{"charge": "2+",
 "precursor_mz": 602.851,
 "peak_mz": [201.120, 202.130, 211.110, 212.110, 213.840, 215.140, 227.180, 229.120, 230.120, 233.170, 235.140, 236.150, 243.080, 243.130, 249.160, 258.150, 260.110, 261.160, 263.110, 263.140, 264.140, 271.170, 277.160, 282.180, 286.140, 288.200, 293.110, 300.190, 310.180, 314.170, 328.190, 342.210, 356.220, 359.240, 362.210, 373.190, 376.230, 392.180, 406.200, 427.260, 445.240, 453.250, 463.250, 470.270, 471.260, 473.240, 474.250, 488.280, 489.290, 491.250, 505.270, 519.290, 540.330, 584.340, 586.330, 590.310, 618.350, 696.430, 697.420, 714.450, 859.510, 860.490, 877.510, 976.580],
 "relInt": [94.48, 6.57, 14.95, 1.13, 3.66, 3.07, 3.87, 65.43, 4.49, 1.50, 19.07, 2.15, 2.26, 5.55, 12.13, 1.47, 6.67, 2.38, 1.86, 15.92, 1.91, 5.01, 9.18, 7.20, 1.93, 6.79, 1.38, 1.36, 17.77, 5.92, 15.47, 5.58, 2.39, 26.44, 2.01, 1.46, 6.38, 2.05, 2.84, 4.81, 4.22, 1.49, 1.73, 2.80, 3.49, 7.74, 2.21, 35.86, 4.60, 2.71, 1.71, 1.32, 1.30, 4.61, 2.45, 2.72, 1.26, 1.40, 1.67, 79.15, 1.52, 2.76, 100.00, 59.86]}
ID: EVVYLLEALR (99%)
Theoretical neutral mass: 1203.6863 Da | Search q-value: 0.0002
Explained peaks:
- a2, 201.12
- b2-18, 211.11
- b2, 229.12
- internal VY, 263.14
- y2, 288.20
- a3, 300.19
- b3-18, 310.18
- internal LEA, 314.17
- b3, 328.19
- y3-17, 342.21
- internal LLE, 356.22
- y3, 359.24
- internal VVY, 362.21
- y4-18, 470.27
- y4-17, 471.26
- b4-18, 473.24
- y4, 488.28
- b4, 491.25
- y5-17, 584.34
- b5-18, 586.33
- y6-18, 696.43
- y6-17, 697.42
- y6, 714.45
- y7-18, 859.51
- y7-17, 860.49
- y7, 877.51
- y8, 976.58

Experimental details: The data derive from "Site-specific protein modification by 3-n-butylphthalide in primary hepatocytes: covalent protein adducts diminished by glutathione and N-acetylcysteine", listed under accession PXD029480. Species sampled: Rattus norvegicus. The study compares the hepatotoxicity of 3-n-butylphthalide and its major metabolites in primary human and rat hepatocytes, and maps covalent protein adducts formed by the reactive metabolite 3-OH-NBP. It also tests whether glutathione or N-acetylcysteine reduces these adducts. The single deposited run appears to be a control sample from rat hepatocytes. Protein cleavage by trypsin. Instrument used: Q Exactive HF-X.